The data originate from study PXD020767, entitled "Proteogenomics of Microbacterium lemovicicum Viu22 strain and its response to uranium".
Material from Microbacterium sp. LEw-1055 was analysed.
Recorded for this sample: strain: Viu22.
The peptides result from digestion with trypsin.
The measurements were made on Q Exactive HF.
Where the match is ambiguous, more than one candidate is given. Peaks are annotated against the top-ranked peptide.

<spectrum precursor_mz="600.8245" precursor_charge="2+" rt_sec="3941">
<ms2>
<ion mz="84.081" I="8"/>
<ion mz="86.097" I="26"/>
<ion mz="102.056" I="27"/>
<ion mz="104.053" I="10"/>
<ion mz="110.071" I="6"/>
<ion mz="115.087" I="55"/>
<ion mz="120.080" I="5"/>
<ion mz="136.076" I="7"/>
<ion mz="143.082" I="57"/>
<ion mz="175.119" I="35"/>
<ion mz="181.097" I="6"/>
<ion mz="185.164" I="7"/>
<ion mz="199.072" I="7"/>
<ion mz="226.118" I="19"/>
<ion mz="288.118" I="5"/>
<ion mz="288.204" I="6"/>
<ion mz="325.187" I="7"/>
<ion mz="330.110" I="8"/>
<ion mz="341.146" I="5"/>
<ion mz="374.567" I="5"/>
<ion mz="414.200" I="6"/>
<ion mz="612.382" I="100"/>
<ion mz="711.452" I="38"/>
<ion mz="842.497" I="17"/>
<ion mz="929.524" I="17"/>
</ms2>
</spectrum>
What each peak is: 86.10 (imm L/I), 102.06 (imm E), 104.05 (imm M), 115.09 (a2), 143.08 (b2), 175.12 (y1), 226.12 (PQ internal), 288.12 (AES internal), 288.20 (y2), 325.19 (VPQ internal), 341.15 (b4-18), 612.38 (y5), 711.45 (y6), 842.50 (y7), 929.52 (y8)
Peptide: AAESMVPQVLR
Probability correct: 0.99
Mods: none | Chemical formula: C51H89N15O16S | Matched intensity: 87% | Bonds covered: 7 of 10 | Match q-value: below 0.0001 | Residues the ladder does not order: P7-V9